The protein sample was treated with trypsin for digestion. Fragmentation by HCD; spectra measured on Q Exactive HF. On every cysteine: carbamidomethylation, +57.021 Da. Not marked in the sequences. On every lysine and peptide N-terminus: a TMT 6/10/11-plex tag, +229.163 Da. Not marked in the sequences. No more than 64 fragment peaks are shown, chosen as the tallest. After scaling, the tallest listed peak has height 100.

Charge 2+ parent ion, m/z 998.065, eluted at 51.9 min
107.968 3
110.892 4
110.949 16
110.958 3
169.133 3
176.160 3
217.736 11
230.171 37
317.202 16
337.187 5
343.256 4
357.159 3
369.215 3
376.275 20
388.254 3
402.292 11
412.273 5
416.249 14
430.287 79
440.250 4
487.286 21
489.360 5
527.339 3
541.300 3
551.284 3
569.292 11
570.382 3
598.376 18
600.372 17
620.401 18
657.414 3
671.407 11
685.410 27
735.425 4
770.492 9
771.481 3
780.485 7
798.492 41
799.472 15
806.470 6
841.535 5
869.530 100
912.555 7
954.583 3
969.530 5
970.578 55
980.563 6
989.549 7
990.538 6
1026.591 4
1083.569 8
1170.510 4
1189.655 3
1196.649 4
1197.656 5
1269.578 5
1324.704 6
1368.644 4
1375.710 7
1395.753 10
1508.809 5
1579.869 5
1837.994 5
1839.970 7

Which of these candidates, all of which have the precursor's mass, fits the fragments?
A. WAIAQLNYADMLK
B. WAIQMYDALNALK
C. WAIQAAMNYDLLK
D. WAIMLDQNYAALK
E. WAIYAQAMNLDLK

Final answer: A, WAIAQLNYADMLK.

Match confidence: 99%
Annotation: tag ion (230.17), y1 (376.28), a1 (388.25), b1 (416.25), b2 (487.29), y2 (489.36), b3 (600.37), y3 (620.40), b4 (671.41), y4 (735.43), b5 (799.47), y5 (806.47), b6 (912.56), y6 (969.53), precursor-NH3^2 (989.55), b7 (1026.59), y7 (1083.57), b8 (1189.66), y8 (1196.65), y8+i (1197.66), y9 (1324.70), b10 (1375.71), y10 (1395.75), y12 (1579.87)